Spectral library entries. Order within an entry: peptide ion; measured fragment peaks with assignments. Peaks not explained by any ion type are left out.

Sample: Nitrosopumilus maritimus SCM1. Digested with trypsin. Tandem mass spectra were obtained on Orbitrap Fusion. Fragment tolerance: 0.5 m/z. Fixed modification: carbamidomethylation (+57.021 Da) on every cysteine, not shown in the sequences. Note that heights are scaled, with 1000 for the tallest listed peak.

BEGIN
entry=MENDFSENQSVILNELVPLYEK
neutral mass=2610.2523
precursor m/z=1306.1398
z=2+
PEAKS
258.16: I = 21 y2-H2O | 261.07: I = 27 b2 | 276.18: I = 35 y2 | 357.25: I = 19 b3-H2O | 375.23: I = 22 b3 | 439.28: I = 101 y3 | 440.26: I = 19 y3 iso1 | 490.27: I = 62 b4 | 552.35: I = 28 y4 | 609.29: I = 26 a5
620.27: I = 18 b5-NH3 | 631.34: I = 37 y5-H2O | 637.32: I = 38 b5 | 649.43: I = 1000 y5 | 650.42: I = 260 y5 iso1 | 724.33: I = 21 b6 | 748.47: I = 105 y6 | 749.45: I = 30 y6 iso1 | 835.27: I = 27 b7-H2O | 853.45: I = 35 b7
861.56: I = 49 y7 | 862.42: I = 25 y7 iso1 | 950.38: I = 17 b8-NH3 | 990.63: I = 44 y8 | 1078.41: I = 26 b9-NH3 | 1095.46: I = 29 b9 | 1096.45: I = 21 b9 iso1 | 1104.61: I = 103 y9 | 1105.61: I = 48 y9 iso1 | 1165.49: I = 21 b10-NH3
1182.51: I = 18 b10 | 1217.74: I = 134 y10 | 1218.72: I = 73 y10 iso1 | 1263.60: I = 35 b11-H2O | 1297.15: I = 23 precursor-H2O++ | 1330.81: I = 133 y11 | 1331.81: I = 85 y11 iso1 | 1377.57: I = 21 b12-NH3 | 1394.57: I = 25 b12 | 1429.87: I = 37 y12
1430.78: I = 30 y12 iso1 | 1516.92: I = 79 y13 | 1517.91: I = 33 y13 iso1 | 1759.02: I = 20 y15
END
Probability correct: 99%

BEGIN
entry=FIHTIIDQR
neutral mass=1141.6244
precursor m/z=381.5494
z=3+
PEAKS
110.18: I = 258 imm H | 120.17: I = 684 imm F | 158.18: I = 144 y1-NH3 | 175.19: I = 610 y1 | 233.26: I = 97 a2 | 286.21: I = 168 y2-NH3 | 303.25: I = 1000 y2 | 370.30: I = 160 a3 | 398.32: I = 225 b3 | 418.31: I = 429 y3
419.34: I = 151 y3 iso1 | 481.35: I = 211 b4-H2O | 499.34: I = 161 b4 | 594.45: I = 190 b5-H2O | 745.46: I = 121 y6
END
Probability correct: 99%

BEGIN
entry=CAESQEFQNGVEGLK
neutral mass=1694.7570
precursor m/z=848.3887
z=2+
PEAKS
133.09: I = 160 a1 | 204.14: I = 641 a2 | 232.11: I = 853 b2 | 317.28: I = 362 y3 | 343.20: I = 179 b3-H2O | 361.15: I = 865 b3 | 362.20: I = 237 b3 iso1 | 428.29: I = 212 y4-H2O | 446.31: I = 418 y4 | 448.17: I = 150 b4
602.41: I = 241 y6 | 687.30: I = 179 b6-H2O | 688.32: I = 183 b6-NH3 | 705.31: I = 198 b6 | 716.44: I = 505 y7 | 717.43: I = 181 y7 iso1 | 827.56: I = 178 y8-NH3 | 844.56: I = 322 y8 | 974.59: I = 465 y9-NH3 | 975.57: I = 303 y9-NH3 iso1
991.61: I = 858 y9 | 992.57: I = 555 y9 iso1 | 1120.67: I = 541 y10 | 1231.69: I = 185 y11-NH3 | 1248.67: I = 289 y11 | 1249.68: I = 282 y11 iso1 | 1335.76: I = 1000 y12 | 1336.71: I = 732 y12 iso1 | 1447.77: I = 167 y13-NH3 | 1464.81: I = 284 y13
END
Probability correct: 99%